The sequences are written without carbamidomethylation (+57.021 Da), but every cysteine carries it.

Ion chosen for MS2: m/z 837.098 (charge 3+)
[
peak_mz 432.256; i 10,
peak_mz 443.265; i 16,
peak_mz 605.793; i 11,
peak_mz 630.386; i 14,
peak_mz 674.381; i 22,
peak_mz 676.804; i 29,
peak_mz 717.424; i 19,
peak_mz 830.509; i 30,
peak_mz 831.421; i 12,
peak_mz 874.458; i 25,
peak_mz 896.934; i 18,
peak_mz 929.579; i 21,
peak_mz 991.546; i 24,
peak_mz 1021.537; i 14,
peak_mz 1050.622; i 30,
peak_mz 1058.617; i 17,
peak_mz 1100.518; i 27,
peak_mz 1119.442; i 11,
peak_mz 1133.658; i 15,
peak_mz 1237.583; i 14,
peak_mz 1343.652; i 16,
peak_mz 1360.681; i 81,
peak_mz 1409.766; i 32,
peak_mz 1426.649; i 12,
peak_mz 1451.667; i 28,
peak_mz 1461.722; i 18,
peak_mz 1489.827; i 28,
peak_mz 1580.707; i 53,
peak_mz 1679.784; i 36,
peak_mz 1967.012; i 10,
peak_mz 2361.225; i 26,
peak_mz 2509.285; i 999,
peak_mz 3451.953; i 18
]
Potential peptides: {"GNRECEQILHDVEVLSSLALAR": 0.90}
Chemical formula: C105H177N33O36S | Intensity explained: 78% | Bond coverage: 8 of 21 | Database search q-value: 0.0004 | Precursor neutral mass: 2508.272 Da | Order not fixed by the main ion series: G1-L9, S17-R22
Fragment assignments: y6 630.386, y7 717.424, y8 830.509, y9 929.579, y10 1058.617, y13 1409.766, b9 1100.518, b10 1237.583, b11 2+ 676.804, b12 1451.667, b13 1580.707, b14 1679.784, b15 2+ 896.934, parent-NH3 3+ 831.421, parent 2509.285

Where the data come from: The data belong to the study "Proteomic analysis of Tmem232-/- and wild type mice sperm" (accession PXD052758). The material is from Mus musculus. Enzyme: trypsin. Instrument | timsTOF Pro. Multiply charged fragments may be listed at their singly charged m/z, since the data were charge-deconvoluted.